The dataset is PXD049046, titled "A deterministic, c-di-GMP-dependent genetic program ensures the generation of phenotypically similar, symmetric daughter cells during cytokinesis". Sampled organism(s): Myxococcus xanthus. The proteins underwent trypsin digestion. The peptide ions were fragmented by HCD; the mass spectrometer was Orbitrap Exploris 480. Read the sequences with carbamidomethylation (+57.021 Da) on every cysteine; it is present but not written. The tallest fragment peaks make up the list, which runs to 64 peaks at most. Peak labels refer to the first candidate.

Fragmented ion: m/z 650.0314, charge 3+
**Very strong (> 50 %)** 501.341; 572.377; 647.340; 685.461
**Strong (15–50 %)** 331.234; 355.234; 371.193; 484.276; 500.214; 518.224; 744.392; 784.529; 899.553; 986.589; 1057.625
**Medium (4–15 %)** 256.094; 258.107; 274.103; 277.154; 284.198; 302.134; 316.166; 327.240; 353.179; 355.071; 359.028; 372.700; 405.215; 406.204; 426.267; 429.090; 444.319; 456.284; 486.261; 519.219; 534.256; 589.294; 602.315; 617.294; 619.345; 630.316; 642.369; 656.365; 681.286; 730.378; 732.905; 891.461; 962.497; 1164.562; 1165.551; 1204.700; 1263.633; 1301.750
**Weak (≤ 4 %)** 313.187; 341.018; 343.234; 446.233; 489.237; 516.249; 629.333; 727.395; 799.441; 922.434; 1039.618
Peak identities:
  331.23 y3 +IAK
  444.32 y4 +L
  501.34 y5 +G
  572.38 y6 +A
  685.46 y7 +L
  343.23 y7++
  784.53 y8 +V
  899.55 y9 +D
  986.59 y10 +S
  1057.63 y11 +A
  1204.70 y12 +F
  1301.75 y13 +P
  732.91 y14++ +Y
  371.19 b3 +LEQ
  484.28 b4 +L
  647.34 b5 +Y
  744.39 b6 +P
  891.46 b7 +F
  962.50 b8 +A
  1164.56 b10 +SD
  1263.63 b11 +V
  1039.62 y11-H2O
  642.37 y13-H2O++
  353.18 b3-H2O
  629.33 b5-H2O
  630.32 b5-NH3
  456.28 a4
  619.35 a5
  256.09 internal ASD-H2O
  258.11 internal EQ
  274.10 internal ASD
  277.15 internal LY
  284.20 internal VLA
  302.13 internal SDV
  316.17 internal PFA
  355.23 internal LAGL
  405.22 internal QLY
  518.22 internal PFASD
  534.26 internal EQLY
  617.29 internal PFASDV
Possible sequences:
* LEQLYPFASDVLAGLIAK | 99%
Molecular formula: C92H146N20O26
Share of listed intensity explained: 84%
Bonds covered: 13 of 17
Observed mass: 1947.072 Da
Residues whose order the peaks leave open: L1-Q3, I16-K18